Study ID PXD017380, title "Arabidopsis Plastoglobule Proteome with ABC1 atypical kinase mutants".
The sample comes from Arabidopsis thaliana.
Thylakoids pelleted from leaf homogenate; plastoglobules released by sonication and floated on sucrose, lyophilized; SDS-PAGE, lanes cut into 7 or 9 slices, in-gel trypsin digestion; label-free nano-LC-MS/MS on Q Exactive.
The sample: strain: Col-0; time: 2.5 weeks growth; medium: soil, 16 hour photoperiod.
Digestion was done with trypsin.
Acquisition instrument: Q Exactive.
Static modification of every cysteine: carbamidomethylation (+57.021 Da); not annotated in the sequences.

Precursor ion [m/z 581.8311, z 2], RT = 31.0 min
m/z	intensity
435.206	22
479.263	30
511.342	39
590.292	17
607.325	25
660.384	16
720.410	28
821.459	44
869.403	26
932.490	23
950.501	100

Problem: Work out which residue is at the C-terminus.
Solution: Lysine, symbol K.

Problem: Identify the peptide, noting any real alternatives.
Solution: LVETIQGAGFK
Chance of being right: 99%

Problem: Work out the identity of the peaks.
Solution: 479.263 is y5; 590.292 is y6-17; 607.325 is y6; 720.410 is y7; 821.459 is y8; 932.490 is y9-18; 950.501 is y9

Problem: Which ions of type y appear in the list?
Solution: y5, y6, y7, y8 and y9.

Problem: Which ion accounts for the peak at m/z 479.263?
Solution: m/z: 479.263 | Ion: y5 | Description: the last 5 residues (GAGFK), charge 1+